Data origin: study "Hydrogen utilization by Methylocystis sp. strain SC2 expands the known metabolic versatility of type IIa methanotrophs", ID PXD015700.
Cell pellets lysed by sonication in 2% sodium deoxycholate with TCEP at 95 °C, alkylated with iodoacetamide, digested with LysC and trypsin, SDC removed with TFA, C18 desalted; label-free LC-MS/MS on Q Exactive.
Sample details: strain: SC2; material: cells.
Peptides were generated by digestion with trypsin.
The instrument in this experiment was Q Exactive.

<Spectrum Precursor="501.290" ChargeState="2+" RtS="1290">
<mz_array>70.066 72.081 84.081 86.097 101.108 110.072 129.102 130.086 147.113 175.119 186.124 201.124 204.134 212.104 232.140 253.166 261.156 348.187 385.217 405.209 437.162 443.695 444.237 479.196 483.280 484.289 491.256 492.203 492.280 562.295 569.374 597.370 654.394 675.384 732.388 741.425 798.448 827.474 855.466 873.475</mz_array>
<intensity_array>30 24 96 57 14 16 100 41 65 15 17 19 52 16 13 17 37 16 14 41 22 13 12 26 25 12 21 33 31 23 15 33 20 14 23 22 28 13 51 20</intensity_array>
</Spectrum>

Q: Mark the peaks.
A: 147.11 is y1 +K; 204.13 is y2 +G; 261.16 is y3 +G; 348.19 is y4 +S; 405.21 is y5 +G; 732.39 is y8 +DVI; 385.22 is b3 +IRD; 484.29 is b4 +V; 597.37 is b5 +I; 654.39 is b6 +G; 741.43 is b7 +S; 798.45 is b8 +G; 855.47 is b9 +G; 129.10 is y1-H2O; 130.09 is y1-NH3; 186.12 is y2-H2O; 253.17 is b2-NH3; 569.37 is a5; 827.47 is a9; 492.28 is precursor-H2O++; 72.08 is immonium V; 84.08 is immonium K-NH3; 86.10 is immonium L/I; 101.11 is immonium K

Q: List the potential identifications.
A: IRDVIGSGGK (prob. 0.99)

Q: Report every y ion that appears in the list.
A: y1, y2, y3, y4, y5 and y8.